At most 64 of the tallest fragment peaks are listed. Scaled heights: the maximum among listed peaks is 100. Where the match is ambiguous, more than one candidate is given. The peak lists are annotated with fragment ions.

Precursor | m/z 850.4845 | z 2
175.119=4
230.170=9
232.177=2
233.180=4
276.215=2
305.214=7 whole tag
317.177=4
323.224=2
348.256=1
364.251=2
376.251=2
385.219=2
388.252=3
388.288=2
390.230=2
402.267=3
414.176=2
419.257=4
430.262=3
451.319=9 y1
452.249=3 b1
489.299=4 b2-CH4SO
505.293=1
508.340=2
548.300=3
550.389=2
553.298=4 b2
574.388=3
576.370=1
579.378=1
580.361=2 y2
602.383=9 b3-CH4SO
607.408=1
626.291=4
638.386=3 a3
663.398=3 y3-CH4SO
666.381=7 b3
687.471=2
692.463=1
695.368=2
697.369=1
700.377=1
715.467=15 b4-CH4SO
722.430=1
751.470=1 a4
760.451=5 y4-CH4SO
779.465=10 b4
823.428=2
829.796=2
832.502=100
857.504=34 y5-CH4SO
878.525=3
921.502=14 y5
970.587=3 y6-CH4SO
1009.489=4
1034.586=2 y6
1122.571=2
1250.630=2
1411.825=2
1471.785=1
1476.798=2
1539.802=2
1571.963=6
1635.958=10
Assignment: (+304.21)-M(+15.99)TILPPM(+15.99)EK(+304.21)
Assignment confidence: confident
Modifications: a TMTpro tag on the N-terminus, oxidation on M1, oxidation on M7 and a TMTpro tag on K9
Monoisotopic mass: 1698.9545 Da
Error: -0.1 ppm
Explained intensity: 39%
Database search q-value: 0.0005
Protein: Alanine aminotransferase 1 (Gpt, Q8QZR5)
Protein positions: 468-476
Precursor neutral mass: 1698.954 Da

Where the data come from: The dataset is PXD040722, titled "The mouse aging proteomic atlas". The biological source of the sample is Mus musculus. Protein digestion was performed with trypsin. Source instrument: Orbitrap Fusion Lumos.